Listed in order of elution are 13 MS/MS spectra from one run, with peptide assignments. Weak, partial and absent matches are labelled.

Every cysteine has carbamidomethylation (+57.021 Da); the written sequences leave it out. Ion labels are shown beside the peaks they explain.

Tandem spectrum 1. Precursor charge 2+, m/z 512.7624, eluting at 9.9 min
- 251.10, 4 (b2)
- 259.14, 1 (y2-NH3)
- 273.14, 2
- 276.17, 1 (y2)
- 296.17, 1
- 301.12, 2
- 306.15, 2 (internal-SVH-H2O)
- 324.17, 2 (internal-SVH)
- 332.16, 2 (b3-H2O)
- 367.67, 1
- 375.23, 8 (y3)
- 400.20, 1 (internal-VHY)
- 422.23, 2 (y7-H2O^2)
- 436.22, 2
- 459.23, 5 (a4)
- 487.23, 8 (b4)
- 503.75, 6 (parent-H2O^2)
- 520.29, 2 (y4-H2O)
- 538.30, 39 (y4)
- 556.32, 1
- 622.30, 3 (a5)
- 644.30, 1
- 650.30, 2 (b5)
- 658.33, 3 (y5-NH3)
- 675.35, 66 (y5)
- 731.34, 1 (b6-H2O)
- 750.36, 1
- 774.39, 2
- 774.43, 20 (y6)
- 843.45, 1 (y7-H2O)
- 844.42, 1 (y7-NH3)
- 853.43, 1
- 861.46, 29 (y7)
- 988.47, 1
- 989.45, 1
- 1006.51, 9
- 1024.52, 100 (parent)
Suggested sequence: YSVHYVTR
Confidence: 0.99
Chemical formula: C47H69N13O13 | Monoisotopic mass: 1023.5138 Da | Share of listed intensity explained: 92% | Bonds covered: 6 of 7 | From protein: L-fucose isomerase (fucI, B2UN39)

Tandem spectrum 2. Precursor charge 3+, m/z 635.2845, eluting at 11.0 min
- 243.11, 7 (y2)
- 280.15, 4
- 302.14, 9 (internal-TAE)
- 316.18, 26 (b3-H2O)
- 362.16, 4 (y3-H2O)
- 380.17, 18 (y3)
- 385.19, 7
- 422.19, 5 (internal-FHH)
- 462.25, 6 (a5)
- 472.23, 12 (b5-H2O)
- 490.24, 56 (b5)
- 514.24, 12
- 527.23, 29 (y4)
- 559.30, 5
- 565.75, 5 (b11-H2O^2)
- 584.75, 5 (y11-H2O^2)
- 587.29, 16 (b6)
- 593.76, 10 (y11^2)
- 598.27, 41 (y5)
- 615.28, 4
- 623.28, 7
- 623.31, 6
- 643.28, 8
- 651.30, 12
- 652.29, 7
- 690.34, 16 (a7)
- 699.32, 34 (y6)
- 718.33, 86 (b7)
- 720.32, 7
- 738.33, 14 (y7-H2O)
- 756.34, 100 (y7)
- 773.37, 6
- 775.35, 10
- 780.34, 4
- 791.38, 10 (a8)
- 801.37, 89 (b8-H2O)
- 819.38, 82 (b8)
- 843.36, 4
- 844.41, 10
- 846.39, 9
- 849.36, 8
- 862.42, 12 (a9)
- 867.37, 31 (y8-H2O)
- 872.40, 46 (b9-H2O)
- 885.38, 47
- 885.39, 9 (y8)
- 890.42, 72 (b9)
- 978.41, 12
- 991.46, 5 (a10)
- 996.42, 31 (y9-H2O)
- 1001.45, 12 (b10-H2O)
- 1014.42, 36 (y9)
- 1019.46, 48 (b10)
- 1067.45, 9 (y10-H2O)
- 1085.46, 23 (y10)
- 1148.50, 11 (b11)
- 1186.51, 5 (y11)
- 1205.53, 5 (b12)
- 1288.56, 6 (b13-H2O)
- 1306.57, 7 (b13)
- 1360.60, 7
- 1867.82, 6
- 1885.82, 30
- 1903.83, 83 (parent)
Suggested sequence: HPVS(-h2o)SPMTAEEGTAFHHS
Confidence: 0.55
Runners-up: HPVSS(-h2o)PMTAEEGTAFHHS [0.30]
The site of the modification is ambiguous.
From protein: Glutamate decarboxylase (Amuc_0372, B2UN99)

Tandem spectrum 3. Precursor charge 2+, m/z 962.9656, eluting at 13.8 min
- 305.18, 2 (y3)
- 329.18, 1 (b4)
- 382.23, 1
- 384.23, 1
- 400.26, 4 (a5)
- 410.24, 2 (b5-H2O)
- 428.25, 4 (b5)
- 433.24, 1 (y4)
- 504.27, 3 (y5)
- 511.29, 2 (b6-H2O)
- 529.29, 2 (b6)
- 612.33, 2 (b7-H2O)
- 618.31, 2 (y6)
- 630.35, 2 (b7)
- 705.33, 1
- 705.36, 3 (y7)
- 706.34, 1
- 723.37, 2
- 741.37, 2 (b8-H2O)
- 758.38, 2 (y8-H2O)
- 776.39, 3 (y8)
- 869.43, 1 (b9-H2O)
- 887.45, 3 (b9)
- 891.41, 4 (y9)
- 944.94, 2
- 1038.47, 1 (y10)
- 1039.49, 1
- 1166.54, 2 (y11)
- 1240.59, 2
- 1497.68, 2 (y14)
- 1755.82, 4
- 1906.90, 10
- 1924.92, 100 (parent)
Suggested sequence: GIGTVTTEQFDASNAQTGK
Confidence: 0.99
Chemical formula: C80H129N23O32 | Monoisotopic mass: 1923.9174 Da | Share of listed intensity explained: 85% | Bonds covered: 13 of 18 | From protein: Outer membrane autotransporter barrel domain protein (Amuc_0687, B2UPY9)

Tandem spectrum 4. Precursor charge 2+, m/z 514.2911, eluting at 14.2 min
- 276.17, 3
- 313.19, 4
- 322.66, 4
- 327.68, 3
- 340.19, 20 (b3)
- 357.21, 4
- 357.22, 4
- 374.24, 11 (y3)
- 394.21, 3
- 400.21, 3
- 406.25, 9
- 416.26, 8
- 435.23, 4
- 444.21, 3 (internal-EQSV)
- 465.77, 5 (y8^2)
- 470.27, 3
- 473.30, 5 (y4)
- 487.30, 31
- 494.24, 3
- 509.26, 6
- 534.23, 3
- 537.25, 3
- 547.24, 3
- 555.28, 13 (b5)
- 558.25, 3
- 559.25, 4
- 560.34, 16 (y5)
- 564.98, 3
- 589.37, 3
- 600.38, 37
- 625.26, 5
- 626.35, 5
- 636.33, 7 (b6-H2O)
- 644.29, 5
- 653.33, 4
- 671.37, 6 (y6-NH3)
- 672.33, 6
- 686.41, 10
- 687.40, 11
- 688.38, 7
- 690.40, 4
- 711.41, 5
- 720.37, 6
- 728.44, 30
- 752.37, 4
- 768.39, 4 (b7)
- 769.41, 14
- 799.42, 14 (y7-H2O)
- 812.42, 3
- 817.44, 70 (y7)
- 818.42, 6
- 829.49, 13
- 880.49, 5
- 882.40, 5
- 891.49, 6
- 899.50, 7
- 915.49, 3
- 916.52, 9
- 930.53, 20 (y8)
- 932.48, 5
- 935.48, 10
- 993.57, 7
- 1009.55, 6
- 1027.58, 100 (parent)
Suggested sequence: PIEQSVNLK
Confidence: 0.99
Chemical formula: C45H78N12O15 | Monoisotopic mass: 1026.5710 Da | Share of listed intensity explained: 46% | Bonds covered: 7 of 8 | From protein: alpha-L-fucosidase (Amuc_0392, B2UNB9)

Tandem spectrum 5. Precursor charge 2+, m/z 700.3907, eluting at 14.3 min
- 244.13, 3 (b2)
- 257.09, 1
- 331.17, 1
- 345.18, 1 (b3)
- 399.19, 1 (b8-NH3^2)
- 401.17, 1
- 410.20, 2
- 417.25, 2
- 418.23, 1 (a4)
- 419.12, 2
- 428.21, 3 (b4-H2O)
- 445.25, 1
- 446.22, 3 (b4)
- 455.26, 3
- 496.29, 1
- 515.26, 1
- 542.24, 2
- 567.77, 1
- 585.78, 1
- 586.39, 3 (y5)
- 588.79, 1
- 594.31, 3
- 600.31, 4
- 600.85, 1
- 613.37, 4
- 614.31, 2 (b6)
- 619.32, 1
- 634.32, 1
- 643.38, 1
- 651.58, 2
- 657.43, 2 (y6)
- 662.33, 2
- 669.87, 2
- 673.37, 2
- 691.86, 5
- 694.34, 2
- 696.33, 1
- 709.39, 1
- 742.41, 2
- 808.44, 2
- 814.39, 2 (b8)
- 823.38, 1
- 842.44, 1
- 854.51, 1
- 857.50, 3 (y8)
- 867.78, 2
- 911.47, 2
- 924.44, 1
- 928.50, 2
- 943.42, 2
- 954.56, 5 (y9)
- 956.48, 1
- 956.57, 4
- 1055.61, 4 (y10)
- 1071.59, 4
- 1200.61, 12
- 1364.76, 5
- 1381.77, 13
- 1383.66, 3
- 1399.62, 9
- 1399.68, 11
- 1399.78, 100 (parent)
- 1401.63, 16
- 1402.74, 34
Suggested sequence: DKTTPAEALQVVK
Confidence: 0.90
Chemical formula: C61H106N16O21 | Monoisotopic mass: 1398.7718 Da | Share of listed intensity explained: 42% | Bonds covered: 7 of 12 | From protein: Thioredoxin domain (Amuc_0147, B2ULU7)

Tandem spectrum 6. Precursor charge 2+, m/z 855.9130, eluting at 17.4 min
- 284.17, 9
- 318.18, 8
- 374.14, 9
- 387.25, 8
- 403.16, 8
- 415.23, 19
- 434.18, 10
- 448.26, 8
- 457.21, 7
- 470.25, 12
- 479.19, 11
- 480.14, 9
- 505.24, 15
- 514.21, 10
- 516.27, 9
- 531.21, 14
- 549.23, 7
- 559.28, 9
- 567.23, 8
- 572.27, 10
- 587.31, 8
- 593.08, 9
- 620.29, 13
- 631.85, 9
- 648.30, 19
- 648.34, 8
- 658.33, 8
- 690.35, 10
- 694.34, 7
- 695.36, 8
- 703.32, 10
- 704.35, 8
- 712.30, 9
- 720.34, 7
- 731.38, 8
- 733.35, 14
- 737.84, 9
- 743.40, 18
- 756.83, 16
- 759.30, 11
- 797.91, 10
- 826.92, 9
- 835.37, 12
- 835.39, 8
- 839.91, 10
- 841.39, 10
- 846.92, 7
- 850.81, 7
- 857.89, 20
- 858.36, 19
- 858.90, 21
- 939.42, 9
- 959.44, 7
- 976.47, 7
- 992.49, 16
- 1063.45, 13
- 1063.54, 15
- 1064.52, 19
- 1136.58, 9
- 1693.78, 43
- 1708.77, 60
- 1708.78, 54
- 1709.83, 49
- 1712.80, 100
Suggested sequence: no reliable match

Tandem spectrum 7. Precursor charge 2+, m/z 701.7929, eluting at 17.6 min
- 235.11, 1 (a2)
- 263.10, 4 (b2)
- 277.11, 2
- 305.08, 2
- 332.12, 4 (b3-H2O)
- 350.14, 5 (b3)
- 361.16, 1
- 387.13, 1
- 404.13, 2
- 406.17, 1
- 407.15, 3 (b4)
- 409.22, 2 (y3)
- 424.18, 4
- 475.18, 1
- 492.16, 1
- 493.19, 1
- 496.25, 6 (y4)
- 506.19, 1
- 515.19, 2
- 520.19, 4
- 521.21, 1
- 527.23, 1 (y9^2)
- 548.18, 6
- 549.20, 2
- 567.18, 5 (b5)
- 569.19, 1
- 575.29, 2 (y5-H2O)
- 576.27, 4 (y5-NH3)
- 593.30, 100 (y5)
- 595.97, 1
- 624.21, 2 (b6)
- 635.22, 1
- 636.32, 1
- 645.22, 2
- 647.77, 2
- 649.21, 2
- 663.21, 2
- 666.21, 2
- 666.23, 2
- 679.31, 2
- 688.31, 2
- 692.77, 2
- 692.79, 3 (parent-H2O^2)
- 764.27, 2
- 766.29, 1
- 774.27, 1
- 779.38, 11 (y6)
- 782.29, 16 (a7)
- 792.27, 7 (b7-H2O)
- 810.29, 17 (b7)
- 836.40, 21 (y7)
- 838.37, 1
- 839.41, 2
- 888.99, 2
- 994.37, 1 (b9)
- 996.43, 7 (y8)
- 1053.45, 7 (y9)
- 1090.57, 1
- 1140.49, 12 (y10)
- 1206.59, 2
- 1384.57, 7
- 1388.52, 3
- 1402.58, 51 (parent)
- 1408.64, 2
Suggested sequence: FDSGCGWPSFSR
Confidence: 0.99
Chemical formula: C62H83N17O19S | Monoisotopic mass: 1401.5772 Da | Share of listed intensity explained: 78% | Bonds covered: 8 of 11 | From protein: Multifunctional fusion protein (msrB, B2UQK3)

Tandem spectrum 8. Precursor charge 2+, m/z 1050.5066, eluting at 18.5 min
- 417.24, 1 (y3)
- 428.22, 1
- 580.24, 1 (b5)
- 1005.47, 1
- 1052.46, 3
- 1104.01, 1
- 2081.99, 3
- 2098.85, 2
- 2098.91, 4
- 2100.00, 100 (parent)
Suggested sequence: PAYTM(ox)GGTGGGIVYNVEELR
Confidence: 0.55

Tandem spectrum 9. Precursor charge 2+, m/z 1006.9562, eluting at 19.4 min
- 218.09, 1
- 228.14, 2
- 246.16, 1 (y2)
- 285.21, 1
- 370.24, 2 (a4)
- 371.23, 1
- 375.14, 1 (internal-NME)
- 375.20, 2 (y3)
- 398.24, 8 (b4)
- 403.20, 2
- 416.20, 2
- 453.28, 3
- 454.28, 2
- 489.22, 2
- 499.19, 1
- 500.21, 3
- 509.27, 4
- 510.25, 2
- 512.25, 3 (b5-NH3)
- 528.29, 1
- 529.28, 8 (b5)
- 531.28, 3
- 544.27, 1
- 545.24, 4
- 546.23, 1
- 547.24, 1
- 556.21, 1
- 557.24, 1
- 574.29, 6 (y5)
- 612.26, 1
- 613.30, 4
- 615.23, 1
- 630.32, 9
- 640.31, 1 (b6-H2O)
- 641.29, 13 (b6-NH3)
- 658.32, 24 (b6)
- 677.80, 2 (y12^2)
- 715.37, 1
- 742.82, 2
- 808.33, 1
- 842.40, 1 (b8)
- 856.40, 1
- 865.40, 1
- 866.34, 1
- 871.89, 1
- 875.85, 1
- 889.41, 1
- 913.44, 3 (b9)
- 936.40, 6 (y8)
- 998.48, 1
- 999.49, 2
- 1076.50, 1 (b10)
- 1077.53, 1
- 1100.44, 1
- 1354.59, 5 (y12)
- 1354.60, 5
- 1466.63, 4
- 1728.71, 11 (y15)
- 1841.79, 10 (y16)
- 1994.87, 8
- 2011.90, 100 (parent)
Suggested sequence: GILNMEPSAYAMCQAEAR selected as M+1
Confidence: 0.99
Chemical formula: C83H134N24O28S3 | Monoisotopic mass: 2010.8962 Da | Share of listed intensity explained: 70% | Bonds covered: 11 of 17 | From protein: ATP-dependent Clp protease ATP-binding subunit ClpX (clpX, B2UQZ1)

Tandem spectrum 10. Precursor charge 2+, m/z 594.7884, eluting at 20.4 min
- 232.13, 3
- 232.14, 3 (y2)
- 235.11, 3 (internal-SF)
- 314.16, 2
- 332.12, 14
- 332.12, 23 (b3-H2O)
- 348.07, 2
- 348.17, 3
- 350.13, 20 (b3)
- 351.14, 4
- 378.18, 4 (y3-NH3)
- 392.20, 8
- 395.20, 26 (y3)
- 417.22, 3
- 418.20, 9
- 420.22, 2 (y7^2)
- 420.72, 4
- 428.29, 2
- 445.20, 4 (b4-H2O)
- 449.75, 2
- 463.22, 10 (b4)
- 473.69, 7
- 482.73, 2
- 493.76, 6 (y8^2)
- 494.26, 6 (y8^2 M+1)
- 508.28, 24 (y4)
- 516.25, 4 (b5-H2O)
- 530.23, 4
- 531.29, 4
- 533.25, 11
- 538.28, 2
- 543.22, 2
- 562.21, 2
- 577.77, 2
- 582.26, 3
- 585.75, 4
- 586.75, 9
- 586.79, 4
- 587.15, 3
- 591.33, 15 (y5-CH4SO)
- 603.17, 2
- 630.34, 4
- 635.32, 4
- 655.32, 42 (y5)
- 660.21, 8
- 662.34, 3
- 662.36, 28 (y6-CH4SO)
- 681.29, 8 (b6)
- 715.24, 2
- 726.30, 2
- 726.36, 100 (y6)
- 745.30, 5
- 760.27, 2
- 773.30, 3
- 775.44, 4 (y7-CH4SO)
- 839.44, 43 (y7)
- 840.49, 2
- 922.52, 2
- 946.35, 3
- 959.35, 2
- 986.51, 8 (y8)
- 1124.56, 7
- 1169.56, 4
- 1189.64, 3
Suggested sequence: DSFLAM(ox)IYGR
Confidence: 0.99
Chemical formula: C53H81N13O16S | Monoisotopic mass: 1187.5645 Da | Share of listed intensity explained: 69% | Bonds covered: 7 of 9 | From protein: Outer membrane autotransporter barrel domain protein (Amuc_0687, B2UPY9)

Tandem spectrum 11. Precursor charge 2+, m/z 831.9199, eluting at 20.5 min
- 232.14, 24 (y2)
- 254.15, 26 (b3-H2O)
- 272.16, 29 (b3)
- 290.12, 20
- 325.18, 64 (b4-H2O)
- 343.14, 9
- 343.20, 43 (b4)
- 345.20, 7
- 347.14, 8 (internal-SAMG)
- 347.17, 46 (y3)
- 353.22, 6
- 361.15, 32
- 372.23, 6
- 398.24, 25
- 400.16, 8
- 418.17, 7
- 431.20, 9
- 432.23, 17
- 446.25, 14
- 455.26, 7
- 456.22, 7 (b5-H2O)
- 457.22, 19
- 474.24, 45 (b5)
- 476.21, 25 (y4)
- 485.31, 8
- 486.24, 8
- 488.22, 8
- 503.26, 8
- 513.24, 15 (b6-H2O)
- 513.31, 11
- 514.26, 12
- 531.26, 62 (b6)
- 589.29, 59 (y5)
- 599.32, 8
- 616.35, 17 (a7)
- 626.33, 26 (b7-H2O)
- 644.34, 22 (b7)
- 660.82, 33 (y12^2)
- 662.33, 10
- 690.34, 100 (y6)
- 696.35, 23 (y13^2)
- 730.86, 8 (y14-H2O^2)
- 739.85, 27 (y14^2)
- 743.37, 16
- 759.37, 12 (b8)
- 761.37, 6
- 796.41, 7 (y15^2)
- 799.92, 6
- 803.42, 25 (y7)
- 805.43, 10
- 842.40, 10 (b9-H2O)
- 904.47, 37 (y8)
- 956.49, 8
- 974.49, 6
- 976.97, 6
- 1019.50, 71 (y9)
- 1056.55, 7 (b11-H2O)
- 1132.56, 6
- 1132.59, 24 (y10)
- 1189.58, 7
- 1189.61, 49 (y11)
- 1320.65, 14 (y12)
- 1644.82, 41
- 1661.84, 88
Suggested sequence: ALSAMGIDTLTLEN(deam)GR
Confidence: 0.98
Chemical formula: C69H119N19O26S | Monoisotopic mass: 1661.8294 Da | Share of listed intensity explained: 68% | Bonds covered: 14 of 15 | From protein: Cycloartenol synthase-like protein (Amuc_0525, B2UNZ3)

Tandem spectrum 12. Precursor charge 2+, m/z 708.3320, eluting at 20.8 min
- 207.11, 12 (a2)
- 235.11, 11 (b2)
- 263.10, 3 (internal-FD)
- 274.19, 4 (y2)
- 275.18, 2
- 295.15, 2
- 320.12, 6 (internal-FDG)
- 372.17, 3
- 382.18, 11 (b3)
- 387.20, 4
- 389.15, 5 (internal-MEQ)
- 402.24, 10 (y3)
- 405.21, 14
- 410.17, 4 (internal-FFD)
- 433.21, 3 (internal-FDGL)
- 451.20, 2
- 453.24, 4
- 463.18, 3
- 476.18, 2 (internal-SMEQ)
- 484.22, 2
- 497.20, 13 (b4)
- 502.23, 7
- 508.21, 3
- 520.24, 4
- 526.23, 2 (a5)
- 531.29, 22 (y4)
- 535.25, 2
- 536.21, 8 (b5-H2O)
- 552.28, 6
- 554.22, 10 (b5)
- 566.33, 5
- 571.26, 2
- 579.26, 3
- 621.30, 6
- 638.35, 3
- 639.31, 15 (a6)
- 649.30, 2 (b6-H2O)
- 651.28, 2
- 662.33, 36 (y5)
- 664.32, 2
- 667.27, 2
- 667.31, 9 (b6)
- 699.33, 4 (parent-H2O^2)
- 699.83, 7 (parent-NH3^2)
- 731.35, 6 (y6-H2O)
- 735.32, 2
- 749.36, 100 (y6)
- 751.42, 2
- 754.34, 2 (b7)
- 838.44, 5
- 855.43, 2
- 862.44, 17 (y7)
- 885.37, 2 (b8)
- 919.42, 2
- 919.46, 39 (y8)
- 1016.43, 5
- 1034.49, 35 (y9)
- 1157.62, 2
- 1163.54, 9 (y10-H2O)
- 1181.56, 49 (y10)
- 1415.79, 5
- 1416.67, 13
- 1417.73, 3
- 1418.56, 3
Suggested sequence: SFFDGLSMEQVR
Confidence: 0.99
Chemical formula: C62H94N16O20S | Monoisotopic mass: 1414.6551 Da | Share of listed intensity explained: 78% | Bonds covered: 9 of 11 | From protein: Alpha-glucan phosphorylase (Amuc_0235, B2UMC9)

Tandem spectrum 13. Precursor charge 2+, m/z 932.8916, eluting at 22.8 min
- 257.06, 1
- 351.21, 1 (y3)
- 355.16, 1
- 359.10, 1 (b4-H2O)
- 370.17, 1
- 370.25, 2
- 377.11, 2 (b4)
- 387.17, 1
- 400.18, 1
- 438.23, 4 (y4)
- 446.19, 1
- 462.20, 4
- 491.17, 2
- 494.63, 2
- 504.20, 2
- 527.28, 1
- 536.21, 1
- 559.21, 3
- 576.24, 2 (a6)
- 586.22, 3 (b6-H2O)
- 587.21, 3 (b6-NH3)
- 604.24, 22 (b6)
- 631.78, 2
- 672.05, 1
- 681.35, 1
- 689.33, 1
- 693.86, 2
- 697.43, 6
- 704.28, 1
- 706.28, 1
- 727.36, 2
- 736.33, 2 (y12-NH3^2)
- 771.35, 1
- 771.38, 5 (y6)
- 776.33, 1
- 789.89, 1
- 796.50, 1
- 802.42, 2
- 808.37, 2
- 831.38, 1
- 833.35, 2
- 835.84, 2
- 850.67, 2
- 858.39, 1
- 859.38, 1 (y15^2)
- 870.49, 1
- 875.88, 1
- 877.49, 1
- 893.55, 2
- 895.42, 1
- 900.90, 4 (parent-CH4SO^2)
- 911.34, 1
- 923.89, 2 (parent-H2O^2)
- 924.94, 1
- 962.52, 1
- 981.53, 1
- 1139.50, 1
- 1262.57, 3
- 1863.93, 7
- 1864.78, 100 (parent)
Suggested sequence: M(ox)GN(deam)GLNPDYDFWSFGK
Confidence: 0.80

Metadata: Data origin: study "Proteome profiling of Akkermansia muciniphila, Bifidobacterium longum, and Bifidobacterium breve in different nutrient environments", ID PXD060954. The material is from Akkermansia muciniphila ATCC BAA-835. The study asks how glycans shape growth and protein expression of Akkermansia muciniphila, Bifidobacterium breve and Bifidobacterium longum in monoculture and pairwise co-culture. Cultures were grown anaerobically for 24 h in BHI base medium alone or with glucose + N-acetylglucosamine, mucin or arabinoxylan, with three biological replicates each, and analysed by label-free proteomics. Experimental condition: strain: ATCC BAA-835; treatment: monoculture; medium: BHI base medium; material: cell pellet; time: 24 h. Cleavage enzyme: trypsin. Instrument: timsTOF Pro.